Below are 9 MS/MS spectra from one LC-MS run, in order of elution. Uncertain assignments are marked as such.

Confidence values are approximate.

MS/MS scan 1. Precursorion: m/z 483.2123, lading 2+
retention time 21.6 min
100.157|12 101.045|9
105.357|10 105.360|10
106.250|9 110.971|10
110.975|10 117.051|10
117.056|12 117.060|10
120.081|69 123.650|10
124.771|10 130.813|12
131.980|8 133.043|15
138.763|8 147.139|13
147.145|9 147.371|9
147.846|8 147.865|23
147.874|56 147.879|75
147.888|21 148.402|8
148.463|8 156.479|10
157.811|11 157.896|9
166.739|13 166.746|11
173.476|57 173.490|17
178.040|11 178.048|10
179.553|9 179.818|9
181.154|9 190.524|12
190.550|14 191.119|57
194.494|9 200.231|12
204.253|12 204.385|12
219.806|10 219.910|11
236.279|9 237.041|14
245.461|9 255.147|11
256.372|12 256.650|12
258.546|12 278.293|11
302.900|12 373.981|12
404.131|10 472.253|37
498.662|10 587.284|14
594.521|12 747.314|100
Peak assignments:
mz,ion
472.25,y4
587.28,y5
747.31,y6
255.15,y2-NH3
191.12,a2
120.08,immonium F
133.04,immonium C(cam)
Peptide call: AFC(cam)DEAPR
Certainty: 55%
Runners-up: anything else 45%

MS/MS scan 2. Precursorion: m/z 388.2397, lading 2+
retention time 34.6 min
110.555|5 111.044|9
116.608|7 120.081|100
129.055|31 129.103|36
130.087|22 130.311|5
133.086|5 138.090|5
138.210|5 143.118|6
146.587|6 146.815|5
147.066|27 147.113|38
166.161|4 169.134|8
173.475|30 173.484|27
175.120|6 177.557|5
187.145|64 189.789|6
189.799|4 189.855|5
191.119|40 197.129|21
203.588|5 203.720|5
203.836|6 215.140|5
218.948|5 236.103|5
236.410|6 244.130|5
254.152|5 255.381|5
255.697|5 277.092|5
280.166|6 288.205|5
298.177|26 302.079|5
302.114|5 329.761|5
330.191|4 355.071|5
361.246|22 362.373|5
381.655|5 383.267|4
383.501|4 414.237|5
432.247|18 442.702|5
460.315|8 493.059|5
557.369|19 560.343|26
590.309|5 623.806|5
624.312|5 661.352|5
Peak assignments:
mz,ion
147.11,y1
361.25,y3
460.32,y4
557.37,y5
129.10,y1-H2O
130.09,y1-NH3
191.12,a2
280.17,internal-PVT-H2O
298.18,internal-PVT
120.08,immonium F
Peptide call: FAPVTIK
Certainty: 75%
Runners-up: anything else 25%

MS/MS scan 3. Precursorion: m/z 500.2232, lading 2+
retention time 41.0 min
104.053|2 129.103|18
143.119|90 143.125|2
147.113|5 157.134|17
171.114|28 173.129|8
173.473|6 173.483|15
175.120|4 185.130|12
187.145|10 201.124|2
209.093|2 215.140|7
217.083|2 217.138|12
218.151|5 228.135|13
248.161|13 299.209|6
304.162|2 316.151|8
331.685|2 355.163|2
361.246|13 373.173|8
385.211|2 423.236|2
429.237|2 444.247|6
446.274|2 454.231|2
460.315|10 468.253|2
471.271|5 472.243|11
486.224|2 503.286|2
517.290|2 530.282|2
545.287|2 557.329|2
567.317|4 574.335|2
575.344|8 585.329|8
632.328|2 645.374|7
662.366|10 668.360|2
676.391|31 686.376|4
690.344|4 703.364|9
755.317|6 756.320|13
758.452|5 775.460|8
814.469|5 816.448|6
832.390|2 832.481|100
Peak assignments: none
Peptide call: none found

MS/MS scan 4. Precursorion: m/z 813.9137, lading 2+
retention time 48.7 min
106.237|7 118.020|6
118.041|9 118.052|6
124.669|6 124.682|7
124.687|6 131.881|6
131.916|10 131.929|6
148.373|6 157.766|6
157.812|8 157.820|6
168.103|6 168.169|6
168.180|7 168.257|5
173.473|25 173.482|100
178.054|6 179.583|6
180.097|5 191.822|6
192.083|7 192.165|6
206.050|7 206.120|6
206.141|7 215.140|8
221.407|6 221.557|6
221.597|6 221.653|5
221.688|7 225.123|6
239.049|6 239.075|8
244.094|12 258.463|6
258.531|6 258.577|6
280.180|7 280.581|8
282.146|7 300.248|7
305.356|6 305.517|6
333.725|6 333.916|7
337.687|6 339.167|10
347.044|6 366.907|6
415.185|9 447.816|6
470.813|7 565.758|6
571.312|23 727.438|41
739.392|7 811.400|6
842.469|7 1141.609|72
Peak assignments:
mz,ion
727.44,y7
842.47,y8
1141.61,y11
571.31,y11++
225.12,b2-H2O
282.15,b3-H2O
339.17,b4-H2O
215.14,a2
244.09,internal-GGE
415.19,internal-PTTD
Peptide call: ELGGEPTTDPEGAIIK
Certainty: 60%
Runners-up: anything else 40%

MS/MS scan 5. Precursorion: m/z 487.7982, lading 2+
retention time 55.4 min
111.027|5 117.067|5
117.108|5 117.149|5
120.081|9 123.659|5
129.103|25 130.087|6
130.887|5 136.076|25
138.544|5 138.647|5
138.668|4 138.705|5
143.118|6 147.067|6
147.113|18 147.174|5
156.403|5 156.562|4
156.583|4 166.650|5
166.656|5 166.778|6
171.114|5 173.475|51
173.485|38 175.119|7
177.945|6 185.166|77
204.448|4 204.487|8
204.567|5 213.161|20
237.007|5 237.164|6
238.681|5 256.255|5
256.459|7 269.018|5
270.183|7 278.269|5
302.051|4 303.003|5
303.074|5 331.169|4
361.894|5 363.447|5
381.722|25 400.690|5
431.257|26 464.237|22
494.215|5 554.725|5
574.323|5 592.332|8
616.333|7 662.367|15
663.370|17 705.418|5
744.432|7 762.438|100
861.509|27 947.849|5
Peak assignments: none
Peptide call: unassigned

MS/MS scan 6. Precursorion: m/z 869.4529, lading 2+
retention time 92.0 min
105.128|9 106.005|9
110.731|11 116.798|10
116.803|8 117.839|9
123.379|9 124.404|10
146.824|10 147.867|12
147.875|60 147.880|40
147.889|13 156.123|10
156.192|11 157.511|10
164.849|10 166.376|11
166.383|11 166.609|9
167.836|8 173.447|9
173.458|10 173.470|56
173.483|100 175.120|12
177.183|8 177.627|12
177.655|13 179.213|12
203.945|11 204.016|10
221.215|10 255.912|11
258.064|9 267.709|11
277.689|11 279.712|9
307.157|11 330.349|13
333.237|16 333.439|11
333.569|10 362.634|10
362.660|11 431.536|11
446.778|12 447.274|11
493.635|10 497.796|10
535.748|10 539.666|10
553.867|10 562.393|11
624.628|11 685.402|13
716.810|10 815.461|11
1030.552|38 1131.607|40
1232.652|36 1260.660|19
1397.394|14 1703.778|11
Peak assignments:
mz,ion
175.12,y1
815.46,y7
1030.55,y9
1131.61,y10
1232.65,y11
Peptide call: STFGLTTSQIVDVVDR
Certainty: 80%
Runners-up: anything else 20%

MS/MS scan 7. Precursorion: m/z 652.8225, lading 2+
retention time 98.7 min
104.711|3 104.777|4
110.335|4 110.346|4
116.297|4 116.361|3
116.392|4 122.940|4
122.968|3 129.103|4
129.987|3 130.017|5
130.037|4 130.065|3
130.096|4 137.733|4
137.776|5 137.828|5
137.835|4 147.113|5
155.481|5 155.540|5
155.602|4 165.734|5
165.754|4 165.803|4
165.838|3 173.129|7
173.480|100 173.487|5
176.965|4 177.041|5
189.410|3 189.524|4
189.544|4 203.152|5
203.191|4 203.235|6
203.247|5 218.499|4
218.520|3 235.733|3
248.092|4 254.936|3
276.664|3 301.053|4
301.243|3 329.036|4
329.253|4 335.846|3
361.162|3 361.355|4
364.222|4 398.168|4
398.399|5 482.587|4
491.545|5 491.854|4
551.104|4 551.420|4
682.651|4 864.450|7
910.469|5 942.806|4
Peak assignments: none
Peptide call: unknown

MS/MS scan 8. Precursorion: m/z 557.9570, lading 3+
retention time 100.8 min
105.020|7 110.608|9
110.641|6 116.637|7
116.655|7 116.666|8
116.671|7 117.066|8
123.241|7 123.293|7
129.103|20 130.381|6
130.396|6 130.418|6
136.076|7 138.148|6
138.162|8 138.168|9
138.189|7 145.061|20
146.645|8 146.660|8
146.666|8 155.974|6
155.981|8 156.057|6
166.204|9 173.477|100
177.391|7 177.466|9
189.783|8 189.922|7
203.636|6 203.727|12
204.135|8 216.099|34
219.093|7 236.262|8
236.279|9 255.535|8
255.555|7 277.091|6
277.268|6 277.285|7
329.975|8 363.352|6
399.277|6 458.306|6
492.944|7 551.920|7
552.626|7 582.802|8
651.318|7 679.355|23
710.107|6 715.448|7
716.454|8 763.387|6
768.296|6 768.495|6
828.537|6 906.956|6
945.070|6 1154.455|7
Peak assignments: none
Peptide call: no confident match

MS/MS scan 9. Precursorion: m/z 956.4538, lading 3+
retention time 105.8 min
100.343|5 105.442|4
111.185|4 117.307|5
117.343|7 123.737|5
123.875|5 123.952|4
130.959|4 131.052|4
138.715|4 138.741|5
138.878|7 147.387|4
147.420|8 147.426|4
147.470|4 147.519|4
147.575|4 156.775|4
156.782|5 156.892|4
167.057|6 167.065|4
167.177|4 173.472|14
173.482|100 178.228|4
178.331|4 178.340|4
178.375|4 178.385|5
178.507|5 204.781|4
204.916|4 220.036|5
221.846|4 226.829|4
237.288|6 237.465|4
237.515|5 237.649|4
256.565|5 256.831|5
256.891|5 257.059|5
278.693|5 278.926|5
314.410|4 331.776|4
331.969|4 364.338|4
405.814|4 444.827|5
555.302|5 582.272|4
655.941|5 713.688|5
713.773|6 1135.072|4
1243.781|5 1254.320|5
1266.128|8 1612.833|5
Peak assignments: none
Peptide call: no confident match

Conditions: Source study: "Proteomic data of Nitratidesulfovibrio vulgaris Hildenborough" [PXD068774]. The sample was prepared from Nitratidesulfovibrio vulgaris str. Hildenborough. Sample conditions: strain: Hildenborough DSM 644; material: whole cell pellet; treatment: no sulfamethoxazole; dose: 0 µM; medium: hydrogen, acetate, sulfate; time: day 31, late stationary phase; extract: tryptic digest of crude extract. The digest was prepared with trypsin. The peptide ions were fragmented by HCD; the mass spectrometer was Orbitrap Fusion.